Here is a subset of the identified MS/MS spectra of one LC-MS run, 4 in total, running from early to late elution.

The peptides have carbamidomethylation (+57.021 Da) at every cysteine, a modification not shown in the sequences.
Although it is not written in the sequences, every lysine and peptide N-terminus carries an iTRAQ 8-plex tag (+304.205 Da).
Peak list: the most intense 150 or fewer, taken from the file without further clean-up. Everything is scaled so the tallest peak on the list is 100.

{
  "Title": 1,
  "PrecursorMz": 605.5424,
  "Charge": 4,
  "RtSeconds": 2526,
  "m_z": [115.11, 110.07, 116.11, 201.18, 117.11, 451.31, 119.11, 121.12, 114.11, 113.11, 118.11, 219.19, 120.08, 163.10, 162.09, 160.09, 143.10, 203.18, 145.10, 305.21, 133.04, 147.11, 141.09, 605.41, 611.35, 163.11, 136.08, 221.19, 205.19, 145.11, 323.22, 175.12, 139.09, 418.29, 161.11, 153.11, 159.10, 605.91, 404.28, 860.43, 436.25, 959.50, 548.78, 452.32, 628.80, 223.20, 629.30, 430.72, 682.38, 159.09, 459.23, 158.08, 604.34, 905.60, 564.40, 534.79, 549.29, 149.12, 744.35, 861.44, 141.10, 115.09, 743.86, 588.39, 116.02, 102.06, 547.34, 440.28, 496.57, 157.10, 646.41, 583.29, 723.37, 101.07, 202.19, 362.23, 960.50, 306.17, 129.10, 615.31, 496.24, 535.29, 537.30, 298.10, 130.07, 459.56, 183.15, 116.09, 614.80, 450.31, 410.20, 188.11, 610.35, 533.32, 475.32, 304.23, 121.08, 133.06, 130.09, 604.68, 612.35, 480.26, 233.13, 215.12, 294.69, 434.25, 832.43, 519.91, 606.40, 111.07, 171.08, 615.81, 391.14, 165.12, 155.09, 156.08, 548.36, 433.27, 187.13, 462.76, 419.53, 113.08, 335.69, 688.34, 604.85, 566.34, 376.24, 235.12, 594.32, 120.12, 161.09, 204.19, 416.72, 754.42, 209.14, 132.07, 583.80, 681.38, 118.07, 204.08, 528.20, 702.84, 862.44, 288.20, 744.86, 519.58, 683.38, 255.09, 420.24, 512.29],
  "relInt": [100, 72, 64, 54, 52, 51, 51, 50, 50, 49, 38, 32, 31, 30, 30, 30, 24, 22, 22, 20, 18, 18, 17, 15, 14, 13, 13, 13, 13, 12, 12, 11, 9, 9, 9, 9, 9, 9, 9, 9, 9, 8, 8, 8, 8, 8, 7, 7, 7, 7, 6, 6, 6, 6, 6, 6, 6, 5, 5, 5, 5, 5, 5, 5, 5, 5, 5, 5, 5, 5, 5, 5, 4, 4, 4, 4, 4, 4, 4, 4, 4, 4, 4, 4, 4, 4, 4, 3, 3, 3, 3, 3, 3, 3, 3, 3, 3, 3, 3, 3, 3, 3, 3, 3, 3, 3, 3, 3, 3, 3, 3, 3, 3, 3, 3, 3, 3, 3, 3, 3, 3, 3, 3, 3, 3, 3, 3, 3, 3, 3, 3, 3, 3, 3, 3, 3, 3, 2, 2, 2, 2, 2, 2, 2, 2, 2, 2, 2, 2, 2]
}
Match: MTWHVHCFTCAACK picked at isotope +2
Match confidence: 0.99
Peak annotations: 110.07 imm(H), 111.07 imm(H) iso1, 113.11 tag reporter, 114.11 tag reporter, 115.11 tag reporter, 116.11 tag reporter, 117.11 tag reporter, 118.11 tag reporter, 119.11 tag reporter, 120.12 tag reporter, 121.12 tag reporter, 133.04 imm(C(cam)), 159.09 imm(W), 305.21 tag ion, 306.17 y2^2, 419.53 b7^3, 430.72 b4^2, 436.25 b1, 451.31 y1, 452.32 y1 iso1, 480.26 b5^2, 519.91 y10^3, 537.30 b2, 548.78 b6^2, 549.29 b6^2 iso1, 594.32 y2-NH3, 611.35 y2, 612.35 y2 iso1, 628.80 b7^2, 629.30 b7^2 iso1, 682.38 y3, 683.38 y3 iso1, 723.37 b3, 743.86 b9-H2O^2, 832.43 a4, 860.43 b4, 861.44 b4 iso1, 862.44 b4 iso2, 959.50 b5, 960.50 b5 iso1

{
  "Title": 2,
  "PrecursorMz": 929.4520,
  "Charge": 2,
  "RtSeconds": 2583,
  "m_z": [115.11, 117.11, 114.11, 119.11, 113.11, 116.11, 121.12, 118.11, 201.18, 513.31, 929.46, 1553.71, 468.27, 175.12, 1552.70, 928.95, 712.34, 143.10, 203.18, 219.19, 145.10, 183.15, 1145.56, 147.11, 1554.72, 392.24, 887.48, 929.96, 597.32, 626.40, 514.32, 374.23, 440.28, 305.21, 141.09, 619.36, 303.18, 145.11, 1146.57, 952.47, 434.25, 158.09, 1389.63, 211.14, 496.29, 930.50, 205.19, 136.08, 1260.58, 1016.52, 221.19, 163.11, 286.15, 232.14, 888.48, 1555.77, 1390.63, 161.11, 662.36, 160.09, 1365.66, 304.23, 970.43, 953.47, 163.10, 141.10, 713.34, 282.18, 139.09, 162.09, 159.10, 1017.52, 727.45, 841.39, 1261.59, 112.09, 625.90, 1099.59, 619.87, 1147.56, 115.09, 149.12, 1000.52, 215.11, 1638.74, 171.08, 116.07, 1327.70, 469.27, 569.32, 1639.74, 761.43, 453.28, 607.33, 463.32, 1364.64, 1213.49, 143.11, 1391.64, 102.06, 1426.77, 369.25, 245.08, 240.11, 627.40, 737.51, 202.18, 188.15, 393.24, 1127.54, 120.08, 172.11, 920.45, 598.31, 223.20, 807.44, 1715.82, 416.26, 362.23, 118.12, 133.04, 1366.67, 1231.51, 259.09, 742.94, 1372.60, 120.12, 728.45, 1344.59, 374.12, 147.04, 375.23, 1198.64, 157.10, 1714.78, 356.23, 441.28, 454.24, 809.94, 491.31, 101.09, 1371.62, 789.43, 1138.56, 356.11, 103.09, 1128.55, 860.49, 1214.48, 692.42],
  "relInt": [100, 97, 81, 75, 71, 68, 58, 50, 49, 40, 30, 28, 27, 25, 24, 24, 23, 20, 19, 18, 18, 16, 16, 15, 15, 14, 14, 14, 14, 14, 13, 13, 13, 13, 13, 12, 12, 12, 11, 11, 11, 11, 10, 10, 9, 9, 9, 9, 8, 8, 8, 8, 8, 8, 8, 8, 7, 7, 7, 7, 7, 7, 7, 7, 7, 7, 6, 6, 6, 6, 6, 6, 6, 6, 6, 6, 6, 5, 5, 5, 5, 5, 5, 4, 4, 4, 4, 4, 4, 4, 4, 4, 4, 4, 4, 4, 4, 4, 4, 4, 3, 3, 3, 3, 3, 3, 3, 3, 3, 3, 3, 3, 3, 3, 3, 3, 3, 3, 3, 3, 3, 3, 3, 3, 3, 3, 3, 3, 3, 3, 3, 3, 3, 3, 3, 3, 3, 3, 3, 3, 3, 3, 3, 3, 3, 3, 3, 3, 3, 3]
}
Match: YEDEECTLPIAGR picked at isotope +1
Match confidence: 0.99
Peak annotations: 102.06 imm(E), 112.09 imm(R-NH3), 113.11 tag reporter, 114.11 tag reporter, 115.11 tag reporter, 116.11 tag reporter, 117.11 tag reporter, 118.11 tag reporter, 118.12 tag reporter, 119.11 tag reporter, 120.12 tag reporter, 121.12 tag reporter, 133.04 imm(C(cam)), 136.08 imm(Y), 158.09 y1-NH3, 175.12 y1, 215.11 y2-NH3, 232.14 y2, 282.18 PIA internal, 286.15 y3-NH3, 303.18 y3, 356.11 EDE-H2O internal, 374.12 EDE internal, 416.26 y4, 440.28 a1, 441.28 a1 iso1, 468.27 b1, 469.27 b1 iso1, 496.29 y5-NH3, 513.31 y5, 514.32 y5 iso1, 569.32 a2, 597.32 b2, 626.40 y6, 627.40 y6 iso1, 712.34 b3, 713.34 b3 iso1, 727.45 y7, 728.45 y7 iso1, 841.39 b4, 887.48 y8, 888.48 y8 iso1, 928.95 precursor^2, 929.46 precursor^2 iso1, 929.96 precursor^2 iso2, 970.43 b5, 1016.52 y9, 1017.52 y9 iso1, 1127.54 y10-H2O, 1128.55 y10-H2O iso1, 1145.56 y10, 1146.57 y10 iso1, 1147.56 y10 iso2, 1213.49 b7-H2O, 1231.51 b7, 1260.58 y11, 1261.59 y11 iso1, 1344.59 b8, 1371.62 y12-H2O, 1372.60 y12-NH3, 1389.63 y12, 1390.63 y12 iso1, 1391.64 y12 iso2

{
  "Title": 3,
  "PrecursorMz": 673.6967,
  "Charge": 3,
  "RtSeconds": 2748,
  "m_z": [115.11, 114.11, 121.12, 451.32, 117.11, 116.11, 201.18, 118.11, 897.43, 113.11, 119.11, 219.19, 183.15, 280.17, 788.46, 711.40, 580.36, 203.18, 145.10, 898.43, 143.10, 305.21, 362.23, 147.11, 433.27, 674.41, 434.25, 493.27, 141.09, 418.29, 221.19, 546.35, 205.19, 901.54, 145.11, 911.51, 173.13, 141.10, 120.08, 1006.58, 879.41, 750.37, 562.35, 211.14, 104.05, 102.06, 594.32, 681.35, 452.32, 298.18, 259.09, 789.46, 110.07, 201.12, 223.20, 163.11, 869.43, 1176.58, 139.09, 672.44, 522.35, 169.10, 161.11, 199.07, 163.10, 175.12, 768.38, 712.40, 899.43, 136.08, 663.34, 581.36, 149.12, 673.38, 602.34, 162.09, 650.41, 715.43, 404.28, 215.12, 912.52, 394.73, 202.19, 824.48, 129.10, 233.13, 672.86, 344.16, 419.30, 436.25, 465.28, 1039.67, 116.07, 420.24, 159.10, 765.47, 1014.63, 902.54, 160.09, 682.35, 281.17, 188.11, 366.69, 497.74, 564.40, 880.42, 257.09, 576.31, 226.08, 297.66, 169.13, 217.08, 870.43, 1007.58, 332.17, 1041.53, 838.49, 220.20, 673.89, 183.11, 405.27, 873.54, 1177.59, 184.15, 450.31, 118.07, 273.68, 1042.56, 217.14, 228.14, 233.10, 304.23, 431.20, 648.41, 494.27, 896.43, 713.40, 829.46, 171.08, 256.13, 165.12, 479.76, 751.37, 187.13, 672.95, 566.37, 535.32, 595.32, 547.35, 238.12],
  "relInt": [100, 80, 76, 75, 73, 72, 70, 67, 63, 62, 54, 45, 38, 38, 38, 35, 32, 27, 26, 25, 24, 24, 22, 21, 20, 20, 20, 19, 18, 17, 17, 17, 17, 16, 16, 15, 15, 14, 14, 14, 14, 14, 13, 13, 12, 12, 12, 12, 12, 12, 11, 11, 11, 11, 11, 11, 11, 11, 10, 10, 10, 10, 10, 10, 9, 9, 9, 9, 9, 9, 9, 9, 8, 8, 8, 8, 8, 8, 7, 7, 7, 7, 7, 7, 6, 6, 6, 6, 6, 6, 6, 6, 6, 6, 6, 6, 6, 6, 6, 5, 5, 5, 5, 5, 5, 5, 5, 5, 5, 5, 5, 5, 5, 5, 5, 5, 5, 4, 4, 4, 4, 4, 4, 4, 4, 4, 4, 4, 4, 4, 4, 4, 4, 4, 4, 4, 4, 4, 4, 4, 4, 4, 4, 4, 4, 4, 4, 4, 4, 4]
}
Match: GMTSSEPISIMEK picked at isotope +1
Match confidence: 0.99
Peak annotations: 102.06 imm(E), 104.05 imm(M), 113.11 tag reporter, 114.11 tag reporter, 115.11 tag reporter, 116.11 tag reporter, 117.11 tag reporter, 118.11 tag reporter, 119.11 tag reporter, 121.12 tag reporter, 305.21 tag ion, 362.23 b1, 451.32 y1, 452.32 y1 iso1, 465.28 a2, 493.27 b2, 494.27 b2 iso1, 562.35 y2-H2O, 576.31 b3-H2O, 580.36 y2, 581.36 y2 iso1, 594.32 b3, 595.32 b3 iso1, 663.34 b4-H2O, 681.35 b4, 682.35 b4 iso1, 711.40 y3, 712.40 y3 iso1, 750.37 b5-H2O, 751.37 b5-H2O iso1, 768.38 b5, 824.48 y4, 869.43 a6, 870.43 a6 iso1, 879.41 b6-H2O, 880.42 b6-H2O iso1, 897.43 b6, 898.43 b6 iso1, 899.43 b6 iso2, 911.51 y5, 912.52 y5 iso1, 1006.58 y6-H2O, 1007.58 y6-H2O iso1, 1176.58 b9-H2O, 1177.59 b9-H2O iso1

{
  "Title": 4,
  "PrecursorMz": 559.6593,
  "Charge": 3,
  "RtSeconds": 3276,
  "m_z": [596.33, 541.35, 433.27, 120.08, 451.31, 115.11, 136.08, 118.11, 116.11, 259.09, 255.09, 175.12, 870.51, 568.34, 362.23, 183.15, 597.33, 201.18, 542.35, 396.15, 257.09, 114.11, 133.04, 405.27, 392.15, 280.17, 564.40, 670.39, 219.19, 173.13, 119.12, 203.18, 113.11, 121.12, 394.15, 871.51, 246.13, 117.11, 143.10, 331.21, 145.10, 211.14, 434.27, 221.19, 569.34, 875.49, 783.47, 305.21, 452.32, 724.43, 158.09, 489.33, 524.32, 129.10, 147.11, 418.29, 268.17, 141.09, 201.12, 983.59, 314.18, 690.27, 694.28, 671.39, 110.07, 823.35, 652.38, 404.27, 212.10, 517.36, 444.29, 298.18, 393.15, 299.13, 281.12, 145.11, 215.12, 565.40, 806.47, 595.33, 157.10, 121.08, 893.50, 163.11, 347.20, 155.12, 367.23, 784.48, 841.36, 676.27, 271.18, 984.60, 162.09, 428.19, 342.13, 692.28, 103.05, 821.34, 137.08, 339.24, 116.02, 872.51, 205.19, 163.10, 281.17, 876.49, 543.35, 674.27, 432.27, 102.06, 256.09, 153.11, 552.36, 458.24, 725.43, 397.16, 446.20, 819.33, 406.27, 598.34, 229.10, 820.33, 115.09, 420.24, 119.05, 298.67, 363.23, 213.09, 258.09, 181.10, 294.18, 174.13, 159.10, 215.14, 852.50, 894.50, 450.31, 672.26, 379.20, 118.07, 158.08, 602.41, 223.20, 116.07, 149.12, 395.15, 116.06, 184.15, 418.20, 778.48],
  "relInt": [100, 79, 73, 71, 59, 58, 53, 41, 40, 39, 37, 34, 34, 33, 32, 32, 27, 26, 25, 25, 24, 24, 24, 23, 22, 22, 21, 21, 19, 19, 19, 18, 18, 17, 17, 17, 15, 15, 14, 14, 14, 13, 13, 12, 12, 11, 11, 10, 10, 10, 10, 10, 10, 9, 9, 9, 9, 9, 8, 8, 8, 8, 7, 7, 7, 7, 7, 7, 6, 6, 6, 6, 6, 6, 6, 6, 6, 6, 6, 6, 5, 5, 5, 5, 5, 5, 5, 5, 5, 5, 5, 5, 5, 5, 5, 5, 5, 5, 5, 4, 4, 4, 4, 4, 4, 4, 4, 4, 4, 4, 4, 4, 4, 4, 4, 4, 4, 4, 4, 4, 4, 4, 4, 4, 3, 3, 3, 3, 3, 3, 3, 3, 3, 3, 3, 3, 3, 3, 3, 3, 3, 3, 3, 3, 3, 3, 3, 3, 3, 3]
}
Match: GAYPLSIEPIGVR picked at isotope +1
Match confidence: 0.99
Peak annotations: 102.06 imm(E), 113.11 tag reporter, 114.11 tag reporter, 115.11 tag reporter, 116.11 tag reporter, 117.11 tag reporter, 118.11 tag reporter, 119.12 tag reporter, 121.12 tag reporter, 129.10 GV-CO internal, 136.08 imm(Y), 137.08 imm(Y) iso1, 157.10 GV internal, 158.09 y1-NH3, 173.13 LS-CO internal, 174.13 LS-CO internal iso1, 175.12 y1, 183.15 PL-CO internal, 184.15 PL-CO internal iso1, 201.12 LS internal, 211.14 PL internal, 268.17 PIG internal, 271.18 y5^2, 280.17 PLS-H2O internal, 281.17 PLS-H2O internal iso1, 298.18 PLS internal, 314.18 y3-NH3, 331.21 y3, 362.23 b1, 363.23 b1 iso1, 367.23 PIGV internal, 405.27 a2, 406.27 a2 iso1, 433.27 b2, 434.27 b2 iso1, 444.29 y4, 524.32 y5-NH3, 541.35 y5, 542.35 y5 iso1, 543.35 y5 iso2, 568.34 a3, 569.34 a3 iso1, 596.33 b3, 597.33 b3 iso1, 598.34 b3 iso2, 652.38 y6-H2O, 670.39 y6, 671.39 y6 iso1, 778.48 a5, 783.47 y7, 784.48 y7 iso1, 806.47 b5, 852.50 y8-H2O, 870.51 y8, 871.51 y8 iso1, 872.51 y8 iso2, 875.49 b6-H2O, 876.49 b6-H2O iso1, 893.50 b6, 894.50 b6 iso1, 983.59 y9, 984.60 y9 iso1

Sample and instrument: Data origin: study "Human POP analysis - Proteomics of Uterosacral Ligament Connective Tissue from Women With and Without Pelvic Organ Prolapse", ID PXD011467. Organism(s): Homo sapiens. The peptides come from proteins digested with trypsin. The spectra were recorded on Q Exactive.